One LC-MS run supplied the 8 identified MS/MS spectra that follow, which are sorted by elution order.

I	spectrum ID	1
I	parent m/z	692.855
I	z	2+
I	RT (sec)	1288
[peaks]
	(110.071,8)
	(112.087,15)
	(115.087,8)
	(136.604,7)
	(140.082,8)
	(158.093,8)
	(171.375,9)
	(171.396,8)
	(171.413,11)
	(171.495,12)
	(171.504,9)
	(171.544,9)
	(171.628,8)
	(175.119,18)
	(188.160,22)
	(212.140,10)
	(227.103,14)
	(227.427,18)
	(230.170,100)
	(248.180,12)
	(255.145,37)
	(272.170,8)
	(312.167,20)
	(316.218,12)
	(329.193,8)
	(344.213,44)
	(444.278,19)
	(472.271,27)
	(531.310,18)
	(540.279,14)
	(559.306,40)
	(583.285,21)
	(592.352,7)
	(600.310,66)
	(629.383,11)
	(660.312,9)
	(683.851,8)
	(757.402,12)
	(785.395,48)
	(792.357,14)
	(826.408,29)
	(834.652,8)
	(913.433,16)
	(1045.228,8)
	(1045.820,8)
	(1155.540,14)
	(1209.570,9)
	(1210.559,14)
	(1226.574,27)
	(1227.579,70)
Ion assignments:
175.119 y1 +R
272.170 y2 +P
329.193 y3 +G
600.310 y6 +PSS
826.408 y8 +PE
913.433 y9 +S
344.213 b1 +(+229.16)-N
472.271 b2 +Q
559.306 b3 +S
785.395 b5 +PE
158.093 y1-NH3
255.145 y2-NH3
312.167 y3-NH3
583.285 y6-NH3
316.218 a1
444.278 a2
531.310 a3
757.402 a5
683.851 precursor-H2O++
227.103 internal PE
112.087 Imm-R-NH3
230.170 whole tag
Suggested sequence: (+229.16)-NQSPEPSSGPR
P(correct): 99%
Modifications: a TMT 6/10/11-plex tag on the N-terminus
Cleavages seen: 7 of 10
Source protein: Raftlin (RFTN1, Q14699)
Residues whose order the peaks leave open: P4-E5, P6-S8

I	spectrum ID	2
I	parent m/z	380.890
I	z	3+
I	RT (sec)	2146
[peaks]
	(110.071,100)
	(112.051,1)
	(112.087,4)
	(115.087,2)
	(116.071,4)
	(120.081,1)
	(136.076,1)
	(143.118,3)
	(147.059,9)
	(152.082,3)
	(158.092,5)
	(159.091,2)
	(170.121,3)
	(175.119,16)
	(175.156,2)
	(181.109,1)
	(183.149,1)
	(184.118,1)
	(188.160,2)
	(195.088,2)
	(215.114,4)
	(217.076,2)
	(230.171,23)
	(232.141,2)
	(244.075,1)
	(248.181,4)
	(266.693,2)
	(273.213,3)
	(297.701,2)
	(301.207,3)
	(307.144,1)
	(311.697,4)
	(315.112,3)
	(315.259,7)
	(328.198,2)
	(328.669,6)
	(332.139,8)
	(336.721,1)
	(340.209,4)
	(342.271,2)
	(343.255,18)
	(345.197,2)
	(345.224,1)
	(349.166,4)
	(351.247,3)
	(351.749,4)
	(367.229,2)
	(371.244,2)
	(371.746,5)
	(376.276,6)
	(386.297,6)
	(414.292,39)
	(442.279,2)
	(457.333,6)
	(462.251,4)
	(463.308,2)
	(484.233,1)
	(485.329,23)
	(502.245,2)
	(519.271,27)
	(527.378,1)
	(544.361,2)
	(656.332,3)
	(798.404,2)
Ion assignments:
175.119 y1 +R
349.166 y2 +C[+71.0371]
462.251 y3 +L
519.271 y4 +G
656.332 y5 +H
328.669 y5++
798.404 y7 +AA
343.255 b1 +[+229.1629]-I
414.292 b2 +A
485.329 b3 +A
311.697 b4++ +H
340.209 b5++ +G
158.092 y1-NH3
332.139 y2-NH3
502.245 y4-NH3
315.259 a1
386.297 a2
457.333 a3
195.088 internal HG
110.071 Imm-H
112.087 Imm-R-NH3
230.171 whole tag
Suggested sequence: [+229.1629]-IAAHGLC[+71.0371]R
P(correct): 90%
Source protein: Protein FAM91A1 (FAM91A1, Q658Y4)

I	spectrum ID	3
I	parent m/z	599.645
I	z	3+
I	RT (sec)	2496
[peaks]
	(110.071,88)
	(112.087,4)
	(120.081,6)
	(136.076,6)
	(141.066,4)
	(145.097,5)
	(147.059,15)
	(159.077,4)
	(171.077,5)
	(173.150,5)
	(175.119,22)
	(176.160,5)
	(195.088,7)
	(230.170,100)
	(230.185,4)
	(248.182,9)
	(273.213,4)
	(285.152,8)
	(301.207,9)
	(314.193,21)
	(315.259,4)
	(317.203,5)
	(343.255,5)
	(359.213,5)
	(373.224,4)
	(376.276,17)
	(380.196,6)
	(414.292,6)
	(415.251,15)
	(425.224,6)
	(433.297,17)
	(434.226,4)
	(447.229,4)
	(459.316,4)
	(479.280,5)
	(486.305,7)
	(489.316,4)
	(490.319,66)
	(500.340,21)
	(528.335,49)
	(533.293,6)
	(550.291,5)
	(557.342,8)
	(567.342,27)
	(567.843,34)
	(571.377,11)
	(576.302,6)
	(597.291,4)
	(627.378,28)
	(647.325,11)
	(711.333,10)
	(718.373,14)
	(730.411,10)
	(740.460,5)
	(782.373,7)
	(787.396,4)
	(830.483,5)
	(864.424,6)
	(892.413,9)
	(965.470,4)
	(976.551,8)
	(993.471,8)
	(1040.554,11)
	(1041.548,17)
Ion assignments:
376.276 y1 +K[+229.1629]
433.297 y2 +G
490.319 y3 +G
627.378 y4 +H
314.193 y4++
740.460 y5 +L
434.226 b2 +[+229.1629]-M[+15.9949]G
597.291 b3 +Y
711.333 b4 +N
782.373 b5 +A
533.293 b3-CH4SO
718.373 b5-CH4SO
892.413 b6-CH4SO
993.471 b7-CH4SO
110.071 Imm-H
136.076 Imm-Y
230.170 whole tag
Suggested sequence: [+229.1629]-M[+15.9949]GYNAC[+71.0371]TLHGGK[+229.1629]
P(correct): 90%
Source protein: Probable ATP-dependent RNA helicase DDX23 (DDX23, Q9BUQ8)

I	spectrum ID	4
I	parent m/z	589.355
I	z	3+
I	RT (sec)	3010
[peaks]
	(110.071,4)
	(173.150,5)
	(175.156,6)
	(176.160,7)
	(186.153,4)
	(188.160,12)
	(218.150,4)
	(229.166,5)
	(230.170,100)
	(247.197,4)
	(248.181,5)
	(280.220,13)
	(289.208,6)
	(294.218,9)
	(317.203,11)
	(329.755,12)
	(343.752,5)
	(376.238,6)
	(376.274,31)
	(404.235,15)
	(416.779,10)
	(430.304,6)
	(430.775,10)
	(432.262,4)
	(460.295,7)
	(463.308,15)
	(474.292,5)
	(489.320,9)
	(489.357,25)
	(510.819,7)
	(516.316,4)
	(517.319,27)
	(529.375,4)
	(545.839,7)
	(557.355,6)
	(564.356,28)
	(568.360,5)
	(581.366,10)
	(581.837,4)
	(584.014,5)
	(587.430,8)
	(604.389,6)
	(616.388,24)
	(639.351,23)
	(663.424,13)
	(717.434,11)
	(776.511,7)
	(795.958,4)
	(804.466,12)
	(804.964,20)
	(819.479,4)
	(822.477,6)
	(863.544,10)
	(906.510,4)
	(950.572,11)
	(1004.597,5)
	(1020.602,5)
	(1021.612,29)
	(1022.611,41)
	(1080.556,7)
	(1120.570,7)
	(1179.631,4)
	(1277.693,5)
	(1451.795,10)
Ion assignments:
376.274 y1 +K[+229.1629]
489.357 y2 +L
604.389 y3 +D
819.479 y5 +TN
906.510 y6 +S
1080.556 y7 +C[+71.0371]
1179.631 y8 +V
587.430 b1 +[+229.1629]-K[+229.1629]
294.218 b1++
343.752 b2++ +V
430.775 b3++ +C[+71.0371]
474.292 b4++ +S
581.837 b6++ +TN
1277.693 b7 +D
639.351 b7++
230.170 whole tag
Suggested sequence: [+229.1629]-K[+229.1629]VC[+71.0371]STNDLK[+229.1629]
P(correct): 90%
Source protein: Poly [ADP-ribose] polymerase 1 (PARP1, P09874)

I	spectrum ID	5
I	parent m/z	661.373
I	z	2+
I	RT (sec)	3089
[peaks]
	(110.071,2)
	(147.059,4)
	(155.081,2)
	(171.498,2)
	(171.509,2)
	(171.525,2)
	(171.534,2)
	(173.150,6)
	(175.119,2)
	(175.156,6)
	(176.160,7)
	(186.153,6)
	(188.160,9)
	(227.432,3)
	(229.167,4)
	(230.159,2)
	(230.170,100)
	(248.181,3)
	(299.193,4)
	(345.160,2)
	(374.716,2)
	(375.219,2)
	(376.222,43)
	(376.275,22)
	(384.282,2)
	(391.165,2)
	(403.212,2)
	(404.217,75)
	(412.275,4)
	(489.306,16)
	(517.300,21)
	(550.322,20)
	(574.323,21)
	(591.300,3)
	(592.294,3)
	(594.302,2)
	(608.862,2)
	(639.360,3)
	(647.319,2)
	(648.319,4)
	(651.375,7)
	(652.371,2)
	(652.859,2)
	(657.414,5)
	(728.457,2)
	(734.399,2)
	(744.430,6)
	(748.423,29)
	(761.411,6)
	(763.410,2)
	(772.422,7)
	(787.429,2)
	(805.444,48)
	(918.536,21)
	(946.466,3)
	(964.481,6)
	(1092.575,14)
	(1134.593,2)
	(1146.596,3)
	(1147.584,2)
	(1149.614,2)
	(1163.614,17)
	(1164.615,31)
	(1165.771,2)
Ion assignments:
376.275 y1 +K[+229.1629]
550.322 y2 +C[+71.0371]
651.375 y3 +T
748.423 y4 +P
374.716 y4++
805.444 y5 +G
918.536 y6 +L
404.217 b1 +[+229.1629]-C[+71.0371]
517.300 b2 +L
574.323 b3 +G
772.422 b5 +PT
946.466 b6 +C[+71.0371]
787.429 y5-H2O
376.222 a1
489.306 a2
744.430 a5
652.371 precursor-H2O++
652.859 precursor-NH3++
155.081 internal GP
230.170 whole tag
Suggested sequence: [+229.1629]-C[+71.0371]LGPTC[+71.0371]K[+229.1629]
P(correct): 90%
Source protein: Beta-adducin (ADD2, P35612)

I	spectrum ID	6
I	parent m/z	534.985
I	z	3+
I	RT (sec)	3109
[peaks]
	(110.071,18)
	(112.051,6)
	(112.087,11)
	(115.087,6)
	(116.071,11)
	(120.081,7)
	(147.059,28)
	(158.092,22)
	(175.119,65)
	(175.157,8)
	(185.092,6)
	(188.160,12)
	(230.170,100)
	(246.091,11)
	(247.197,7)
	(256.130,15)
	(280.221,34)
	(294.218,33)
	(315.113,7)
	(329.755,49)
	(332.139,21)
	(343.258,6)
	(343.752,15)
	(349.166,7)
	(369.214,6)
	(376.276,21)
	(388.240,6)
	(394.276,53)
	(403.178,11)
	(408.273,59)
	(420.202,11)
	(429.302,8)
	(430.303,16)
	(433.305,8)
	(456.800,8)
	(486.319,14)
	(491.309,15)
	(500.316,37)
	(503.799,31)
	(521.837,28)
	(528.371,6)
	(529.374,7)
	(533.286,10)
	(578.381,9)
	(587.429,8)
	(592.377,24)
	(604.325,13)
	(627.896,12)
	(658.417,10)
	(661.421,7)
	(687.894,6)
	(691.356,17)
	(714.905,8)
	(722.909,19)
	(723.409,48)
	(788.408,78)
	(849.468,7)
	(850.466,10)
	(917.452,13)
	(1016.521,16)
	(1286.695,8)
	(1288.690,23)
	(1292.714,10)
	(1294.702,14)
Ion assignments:
175.119 y1 +R
349.166 y2 +C[+71.0371]
420.202 y3 +A
533.286 y4 +L
604.325 y5 +A
691.356 y6 +S
788.408 y7 +P
917.452 y8 +E
1016.521 y9 +V
587.429 b1 +[+229.1629]-K[+229.1629]
294.218 b1++
343.752 b2++ +V
408.273 b3++ +E
456.800 b4++ +P
500.316 b5++ +S
592.377 b7++ +AL
627.896 b8++ +A
158.092 y1-NH3
332.139 y2-NH3
403.178 y3-NH3
491.309 b5-H2O++
185.092 internal PS
246.091 internal AC[+71.0371]
256.130 internal PSA
369.214 internal PSAL
112.087 Imm-R-NH3
230.170 whole tag
Suggested sequence: [+229.1629]-K[+229.1629]VEPSALAC[+71.0371]R
P(correct): 90%
Source protein: Lysine-specific demethylase 3A (KDM3A, Q9Y4C1)

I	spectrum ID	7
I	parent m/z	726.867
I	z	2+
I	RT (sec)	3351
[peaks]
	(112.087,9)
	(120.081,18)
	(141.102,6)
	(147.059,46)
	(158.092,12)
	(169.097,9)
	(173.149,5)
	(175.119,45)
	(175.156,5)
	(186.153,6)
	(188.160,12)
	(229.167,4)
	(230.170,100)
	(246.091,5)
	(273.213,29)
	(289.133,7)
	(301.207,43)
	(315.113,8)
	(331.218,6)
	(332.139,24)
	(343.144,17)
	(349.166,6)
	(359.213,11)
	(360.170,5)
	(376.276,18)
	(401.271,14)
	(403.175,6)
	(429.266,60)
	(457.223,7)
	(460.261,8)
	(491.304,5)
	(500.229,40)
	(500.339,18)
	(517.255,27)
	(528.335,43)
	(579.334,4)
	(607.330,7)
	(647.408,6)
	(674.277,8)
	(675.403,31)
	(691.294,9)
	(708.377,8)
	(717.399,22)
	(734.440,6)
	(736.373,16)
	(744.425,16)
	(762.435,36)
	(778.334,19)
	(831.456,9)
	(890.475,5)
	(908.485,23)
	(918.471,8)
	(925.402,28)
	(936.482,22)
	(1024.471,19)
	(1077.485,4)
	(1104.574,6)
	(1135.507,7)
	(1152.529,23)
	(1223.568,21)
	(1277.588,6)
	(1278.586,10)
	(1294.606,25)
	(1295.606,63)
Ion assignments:
175.119 y1 +R
349.166 y2 +C[+71.0371]
517.255 y4 +PA
778.334 y6 +SC[+71.0371]
925.402 y7 +F
1024.471 y8 +V
1152.529 y9 +Q
301.207 b1 +[+229.1629]-A
429.266 b2 +Q
528.335 b3 +V
675.403 b4 +F
762.435 b5 +S
936.482 b6 +C[+71.0371]
1104.574 b8 +PA
158.092 y1-NH3
332.139 y2-NH3
403.175 y3-NH3
500.229 y4-NH3
674.277 y5-NH3
1135.507 y9-NH3
744.425 b5-H2O
918.471 b6-H2O
273.213 a1
401.271 a2
500.339 a3
647.408 a4
734.440 a5
908.485 a6
141.102 internal PA-CO
169.097 internal PA
246.091 internal AC[+71.0371]
343.144 internal C[+71.0371]PA
112.087 Imm-R-NH3
120.081 Imm-F
230.170 whole tag
Suggested sequence: [+229.1629]-AQVFSC[+71.0371]PAC[+71.0371]R
P(correct): 90%

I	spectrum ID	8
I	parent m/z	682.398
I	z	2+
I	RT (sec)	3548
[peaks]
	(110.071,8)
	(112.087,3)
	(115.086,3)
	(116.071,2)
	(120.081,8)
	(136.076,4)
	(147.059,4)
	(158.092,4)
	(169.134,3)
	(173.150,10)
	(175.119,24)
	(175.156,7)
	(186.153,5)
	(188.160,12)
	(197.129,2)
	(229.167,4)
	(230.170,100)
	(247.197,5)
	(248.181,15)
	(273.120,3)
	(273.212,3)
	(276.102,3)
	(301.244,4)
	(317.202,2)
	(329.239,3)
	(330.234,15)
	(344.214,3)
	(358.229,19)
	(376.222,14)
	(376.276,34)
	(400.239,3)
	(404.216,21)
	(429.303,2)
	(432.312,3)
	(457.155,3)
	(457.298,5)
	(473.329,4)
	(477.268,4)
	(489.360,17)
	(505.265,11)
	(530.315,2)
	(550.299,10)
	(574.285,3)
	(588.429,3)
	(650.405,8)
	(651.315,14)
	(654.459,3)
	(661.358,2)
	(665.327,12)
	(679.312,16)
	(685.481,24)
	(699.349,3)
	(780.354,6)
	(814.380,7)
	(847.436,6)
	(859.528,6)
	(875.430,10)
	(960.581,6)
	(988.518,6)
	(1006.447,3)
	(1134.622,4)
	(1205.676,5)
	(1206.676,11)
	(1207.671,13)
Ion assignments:
376.276 y1 +K[+229.1629]
489.360 y2 +L
588.429 y3 +V
685.481 y4 +P
859.528 y5 +C[+71.0371]
960.581 y6 +T
404.216 b1 +[+229.1629]-C[+71.0371]
505.265 b2 +T
679.312 b3 +C[+71.0371]
875.430 b5 +PV
988.518 b6 +L
376.222 a1
477.268 a2
651.315 a3
847.436 a5
230.170 whole tag
Suggested sequence: [+229.1629]-C[+71.0371]TC[+71.0371]PVLK[+229.1629]
P(correct): 90%
Source protein: Chromodomain-helicase-DNA-binding protein 3 (CHD3, Q12873)

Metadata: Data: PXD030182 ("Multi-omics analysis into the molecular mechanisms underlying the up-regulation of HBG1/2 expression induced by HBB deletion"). The sample material stems from Homo sapiens. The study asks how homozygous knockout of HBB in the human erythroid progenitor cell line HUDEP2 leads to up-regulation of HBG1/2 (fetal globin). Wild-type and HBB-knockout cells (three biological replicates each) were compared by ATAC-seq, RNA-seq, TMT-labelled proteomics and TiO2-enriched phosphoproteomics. enzyme=trypsin. Spectra from LTQ Orbitrap, fragmentation method HCD.